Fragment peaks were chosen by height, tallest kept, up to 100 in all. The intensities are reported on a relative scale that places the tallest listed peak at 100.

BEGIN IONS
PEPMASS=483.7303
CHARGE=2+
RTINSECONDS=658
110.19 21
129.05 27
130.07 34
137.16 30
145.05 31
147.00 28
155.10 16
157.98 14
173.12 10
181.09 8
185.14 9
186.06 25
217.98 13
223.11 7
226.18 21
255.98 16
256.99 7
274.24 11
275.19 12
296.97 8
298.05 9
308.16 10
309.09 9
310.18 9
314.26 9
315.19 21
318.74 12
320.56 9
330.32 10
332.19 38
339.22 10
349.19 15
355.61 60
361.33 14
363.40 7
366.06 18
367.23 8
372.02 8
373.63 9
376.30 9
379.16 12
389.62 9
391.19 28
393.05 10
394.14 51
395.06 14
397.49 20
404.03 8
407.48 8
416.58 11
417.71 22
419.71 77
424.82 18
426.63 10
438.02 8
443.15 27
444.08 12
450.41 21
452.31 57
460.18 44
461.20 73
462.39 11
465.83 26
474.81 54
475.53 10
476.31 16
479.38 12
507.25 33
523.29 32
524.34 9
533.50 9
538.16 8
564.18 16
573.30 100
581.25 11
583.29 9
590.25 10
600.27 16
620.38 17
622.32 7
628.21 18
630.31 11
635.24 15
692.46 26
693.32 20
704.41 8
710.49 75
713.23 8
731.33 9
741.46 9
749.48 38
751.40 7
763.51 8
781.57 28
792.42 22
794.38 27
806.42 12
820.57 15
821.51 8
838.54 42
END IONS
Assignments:
* 474.81 = p-H2O^2+
* 749.48 = y7
* 137.16 = y1-H2O
* 794.38 = b8-H2O
* 110.19 = imm. H
* 226.18 = y2
* 628.21 = b6
* 620.38 = y6
* 476.31 = y4
* 155.10 = y1
* 217.98 = b2
* 806.42 = y8
* 339.22 = y3
* 533.50 = y5
* 713.23 = a7
* 404.03 = y8^2+
Plausible peptides:
  C(+57.02)GESGHLAK(+8.01) 0.90
Modified residues: carbamidomethylation on C1 and a heavy SILAC label on K9 | Elemental formula: C32[13C]6H63N11[15N]2O14S | Mass error: -2.0 ppm | Bond coverage: 8 of 8 | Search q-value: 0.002 | Protein: CCHC-type zinc finger nucleic acid binding protein (CNBP, P62633) | Precursor neutral mass: 965.446 Da

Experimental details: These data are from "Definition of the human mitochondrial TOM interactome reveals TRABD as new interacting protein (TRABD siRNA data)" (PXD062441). Source organism: Homo sapiens. Sample conditions: strain: HEK293 Flp-In T-REx; material: whole cell lysate; medium: SILAC DMEM high glucose with 10% dialyzed FBS; time: 72 h after siRNA transfection; silac mix: TRABD siRNA versus non-targeting siRNA. Digestion of the proteins employed trypsin. Peptides were fragmented with HCD and the spectra were recorded on Orbitrap Ascend. Fragment m/z values are accurate only to about 0.5.